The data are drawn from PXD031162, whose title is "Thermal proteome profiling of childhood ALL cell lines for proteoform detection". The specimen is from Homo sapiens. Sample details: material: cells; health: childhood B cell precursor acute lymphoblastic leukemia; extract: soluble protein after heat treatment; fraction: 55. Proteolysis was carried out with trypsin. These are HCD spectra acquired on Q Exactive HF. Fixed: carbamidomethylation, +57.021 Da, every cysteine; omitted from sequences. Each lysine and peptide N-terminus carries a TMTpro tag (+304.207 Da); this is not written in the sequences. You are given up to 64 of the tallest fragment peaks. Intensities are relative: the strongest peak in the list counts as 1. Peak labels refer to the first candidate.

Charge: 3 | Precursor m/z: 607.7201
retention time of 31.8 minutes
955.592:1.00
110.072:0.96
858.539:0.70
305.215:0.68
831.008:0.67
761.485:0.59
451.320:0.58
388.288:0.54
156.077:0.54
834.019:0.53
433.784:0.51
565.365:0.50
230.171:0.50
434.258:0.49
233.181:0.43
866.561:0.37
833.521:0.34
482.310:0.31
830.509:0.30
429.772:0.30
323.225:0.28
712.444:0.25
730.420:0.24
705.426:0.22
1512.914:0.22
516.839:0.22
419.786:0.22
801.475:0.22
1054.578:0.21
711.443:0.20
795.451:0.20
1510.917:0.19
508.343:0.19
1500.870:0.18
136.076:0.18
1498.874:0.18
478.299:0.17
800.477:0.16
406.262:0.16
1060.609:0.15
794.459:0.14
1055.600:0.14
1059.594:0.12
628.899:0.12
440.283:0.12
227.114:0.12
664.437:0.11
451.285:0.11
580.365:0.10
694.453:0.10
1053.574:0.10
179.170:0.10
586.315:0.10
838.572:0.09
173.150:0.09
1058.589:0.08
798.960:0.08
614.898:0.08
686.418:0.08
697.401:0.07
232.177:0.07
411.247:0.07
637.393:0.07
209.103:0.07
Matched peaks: {"305.215": "tag ion", "406.262": "a1+", "429.772": "y5++", "433.784": "b2++", "434.258": "b1+", "451.320": "y1+", "478.299": "y6++", "482.310": "b3++", "565.365": "y2+", "628.899": "b6++", "664.437": "y3+", "694.453": "y7++", "761.485": "y4+", "838.572": "a2+", "858.539": "y5+", "866.561": "b2+", "955.592": "y6+"}
Peptide matches:
1. EKPPPVNK [near certain]
Modifications: only the fixed ones
Formula: C65[13C]21H144N14[15N]6O21
Precursor mass error: +2.4 ppm
Share of listed intensity explained: 39%
Bonds covered: 7 of 7
Protein: Histone-lysine N-methyltransferase 2A (KMT2A, Q03164)
Position in protein: 1363-1370
Organism: Homo sapiens
Neutral mass: 1820.138 Da
Order not shown by the fragments: none